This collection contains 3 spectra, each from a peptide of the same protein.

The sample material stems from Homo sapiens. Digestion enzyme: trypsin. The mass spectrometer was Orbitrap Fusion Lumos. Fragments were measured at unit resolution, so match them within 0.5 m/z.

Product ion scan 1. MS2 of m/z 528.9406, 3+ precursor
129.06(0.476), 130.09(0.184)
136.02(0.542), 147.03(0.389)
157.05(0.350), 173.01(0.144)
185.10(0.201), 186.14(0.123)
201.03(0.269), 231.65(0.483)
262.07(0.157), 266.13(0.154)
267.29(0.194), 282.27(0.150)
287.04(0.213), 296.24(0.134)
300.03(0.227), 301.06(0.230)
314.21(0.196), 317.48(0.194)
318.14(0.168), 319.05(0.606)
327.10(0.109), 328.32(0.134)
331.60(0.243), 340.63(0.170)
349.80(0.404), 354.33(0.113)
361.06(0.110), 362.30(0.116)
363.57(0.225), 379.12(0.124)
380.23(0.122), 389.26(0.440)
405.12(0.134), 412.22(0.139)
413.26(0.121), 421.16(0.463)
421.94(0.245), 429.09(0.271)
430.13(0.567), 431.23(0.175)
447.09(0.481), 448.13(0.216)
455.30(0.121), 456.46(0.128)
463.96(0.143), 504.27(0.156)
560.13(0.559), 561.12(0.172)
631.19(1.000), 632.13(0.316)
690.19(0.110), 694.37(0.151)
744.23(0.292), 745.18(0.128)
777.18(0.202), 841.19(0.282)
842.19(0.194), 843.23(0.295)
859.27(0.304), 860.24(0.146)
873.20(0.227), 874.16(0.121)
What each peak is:
147.03	y1
262.07	y2
319.05	y3
447.09	y4
560.13	y5
631.19	y6
744.23	y7
859.27	y8
430.13	y8++
379.12	b3
841.19	b7
421.16	b7++
301.06	y3-H2O
429.09	y4-H2O
361.06	b3-H2O
412.22	b7-H2O++
504.27	b9-H2O++
363.57	b6++ or y7-H2O++
561.12	y5 M+1
632.13	y6 M+1
745.18	y7 M+1
842.19	b7 M+1
860.24	y8 M+1
Hits: {"HKLM(ox)EADIAIQGDK": 0.99}

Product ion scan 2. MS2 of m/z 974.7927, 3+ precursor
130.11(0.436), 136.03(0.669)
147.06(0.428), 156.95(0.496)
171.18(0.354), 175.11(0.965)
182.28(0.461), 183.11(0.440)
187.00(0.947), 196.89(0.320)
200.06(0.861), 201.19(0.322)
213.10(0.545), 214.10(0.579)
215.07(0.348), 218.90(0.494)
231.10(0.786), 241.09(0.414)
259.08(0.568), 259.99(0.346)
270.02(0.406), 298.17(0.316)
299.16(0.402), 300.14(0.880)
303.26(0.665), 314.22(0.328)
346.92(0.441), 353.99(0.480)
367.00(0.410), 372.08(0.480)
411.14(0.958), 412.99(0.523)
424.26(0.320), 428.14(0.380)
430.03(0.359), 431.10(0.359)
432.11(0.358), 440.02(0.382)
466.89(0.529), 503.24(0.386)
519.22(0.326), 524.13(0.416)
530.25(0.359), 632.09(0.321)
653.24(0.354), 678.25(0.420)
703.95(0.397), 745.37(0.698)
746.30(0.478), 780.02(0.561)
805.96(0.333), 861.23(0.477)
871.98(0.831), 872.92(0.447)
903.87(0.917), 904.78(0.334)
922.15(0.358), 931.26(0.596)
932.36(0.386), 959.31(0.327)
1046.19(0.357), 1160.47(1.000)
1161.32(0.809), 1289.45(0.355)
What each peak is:
175.11	y1
303.26	y2
632.09	y5
745.37	y6
931.26	y8
1160.47	y11
1289.45	y12
903.87	y17++
259.08	b2
372.08	b3
231.10	a2
932.36	y8 M+1
1161.32	y11 M+1
Hits: {"EELGELFAQVPSM(ox)GEEGGDADLSIEKR": 0.99}

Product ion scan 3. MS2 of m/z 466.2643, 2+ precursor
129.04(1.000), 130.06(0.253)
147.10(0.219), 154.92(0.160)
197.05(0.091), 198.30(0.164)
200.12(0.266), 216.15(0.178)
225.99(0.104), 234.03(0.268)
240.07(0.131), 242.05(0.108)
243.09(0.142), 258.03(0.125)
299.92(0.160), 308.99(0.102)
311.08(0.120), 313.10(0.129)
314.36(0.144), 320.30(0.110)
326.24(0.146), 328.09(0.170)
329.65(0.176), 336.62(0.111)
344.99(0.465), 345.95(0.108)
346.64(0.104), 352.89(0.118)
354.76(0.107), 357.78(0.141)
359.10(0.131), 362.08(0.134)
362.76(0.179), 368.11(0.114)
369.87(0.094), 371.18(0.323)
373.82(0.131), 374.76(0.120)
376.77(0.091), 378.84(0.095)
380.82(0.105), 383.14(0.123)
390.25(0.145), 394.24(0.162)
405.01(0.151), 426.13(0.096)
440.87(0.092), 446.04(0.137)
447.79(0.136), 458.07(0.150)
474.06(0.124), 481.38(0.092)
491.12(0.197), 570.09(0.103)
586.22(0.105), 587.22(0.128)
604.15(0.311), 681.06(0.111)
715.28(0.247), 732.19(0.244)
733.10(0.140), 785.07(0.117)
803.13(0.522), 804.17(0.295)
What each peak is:
147.10	y1
234.03	y2
362.08	y3
491.12	y4
604.15	y5
732.19	y6
803.13	y7
200.12	b2
328.09	b3
570.09	b5
129.04	y1-H2O
344.99	y3-NH3
311.08	b3-NH3
733.10	y6 M+1
804.17	y7 M+1
Hits: {"KAQLEQSK": 0.99}

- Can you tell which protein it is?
  Spectrin beta chain, erythrocytic (SPTB, P11277).